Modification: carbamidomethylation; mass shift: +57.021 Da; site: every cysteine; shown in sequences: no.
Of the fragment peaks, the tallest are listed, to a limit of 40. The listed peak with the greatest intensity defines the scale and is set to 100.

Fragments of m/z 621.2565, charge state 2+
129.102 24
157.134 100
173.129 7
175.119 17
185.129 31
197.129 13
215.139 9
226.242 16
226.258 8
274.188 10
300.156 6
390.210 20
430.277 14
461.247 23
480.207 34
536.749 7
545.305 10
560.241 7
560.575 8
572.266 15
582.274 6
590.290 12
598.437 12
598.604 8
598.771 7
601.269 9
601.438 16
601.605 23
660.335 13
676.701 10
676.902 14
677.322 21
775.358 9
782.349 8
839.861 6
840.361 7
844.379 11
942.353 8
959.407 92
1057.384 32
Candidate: AIDS[Phospho]DDDGVVR
Probability: 99%
Not ruled out: none in contention
PTMs: phosphorylation on S4
Molecular formula: C46H77N14O24P
Precursor mass error: +0.9 ppm
Bond coverage: 8 of 10
Observed mass: 1240.498 Da
Order not shown by the fragments: A1-I2, G8-V9
Fragment annotation:
129.102 24 ?
157.134 100 a2
173.129 7 ?
175.119 17 y1
185.129 31 b2
197.129 13 ?
215.139 9 ?
226.242 16 ?
226.258 8 ?
274.188 10 y2
300.156 6 b3
390.210 20 ?
430.277 14 y4
461.247 23 ?
480.207 34 y9-H3PO4^2
536.749 7 y10-H3PO4^2
545.305 10 y5
560.241 7 ?
560.575 8 ?
572.266 15 precursor-H3PO4^2
582.274 6 ?
590.290 12 ?
598.437 12 ?
598.604 8 ?
598.771 7 ?
601.269 9 ?
601.438 16 ?
601.605 23 ?
660.335 13 y6
676.701 10 ?
676.902 14 ?
677.322 21 ?
775.358 9 y7
782.349 8 ?
839.861 6 ?
840.361 7 ?
844.379 11 y8-H3PO4
942.353 8 y8
959.407 92 y9-H3PO4
1057.384 32 y9

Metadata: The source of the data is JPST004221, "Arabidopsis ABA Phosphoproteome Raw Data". The sample originates from Arabidopsis thaliana. The sample: strain: Col-0; genotype: wild type; material: root; treatment: abscisic acid (ABA); dose: 50 µM; time: 0 min; extract: phosphopeptide enrichment (HAMMOC). Digestion enzyme: trypsin. The measurements used Q Exactive as the mass spectrometer and HCD for fragmentation.